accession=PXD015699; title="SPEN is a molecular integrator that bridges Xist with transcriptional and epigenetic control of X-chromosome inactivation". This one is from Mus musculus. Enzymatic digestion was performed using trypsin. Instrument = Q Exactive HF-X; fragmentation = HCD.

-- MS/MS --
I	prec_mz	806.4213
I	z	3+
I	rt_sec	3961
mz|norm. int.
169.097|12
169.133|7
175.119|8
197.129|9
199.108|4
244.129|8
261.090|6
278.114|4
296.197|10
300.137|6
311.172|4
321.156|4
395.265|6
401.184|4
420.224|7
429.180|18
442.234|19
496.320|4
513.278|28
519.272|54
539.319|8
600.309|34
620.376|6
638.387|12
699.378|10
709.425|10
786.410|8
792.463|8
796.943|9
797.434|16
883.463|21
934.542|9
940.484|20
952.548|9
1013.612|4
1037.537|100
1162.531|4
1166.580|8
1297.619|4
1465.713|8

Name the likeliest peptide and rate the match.
1. AATPVVVTAAAPAMEPGPSVSPGPSR	firm

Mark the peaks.
internal AP = 169.097; internal PV-CO = 169.133; y1 = 175.119; internal PV = 197.129; internal TP = 199.108; b3 = 244.129; internal ME = 261.090; internal PVV = 296.197; internal PAM = 300.137; internal AAAP = 311.172; internal PVVV = 395.265; internal PAME = 429.180; y9++ = 442.234; y5 = 513.278; y11++ = 519.272; b6 = 539.319; y6 = 600.309; b7-H2O = 620.376; b7 = 638.387; y7 = 699.378; y8 = 786.410; b9-H2O = 792.463; y9 = 883.463; b11-H2O = 934.542; y10 = 940.484; b11 = 952.548; y11 = 1037.537; y12 = 1166.580; y13 = 1297.619; y15 = 1465.713

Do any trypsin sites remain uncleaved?
Zero missed sites.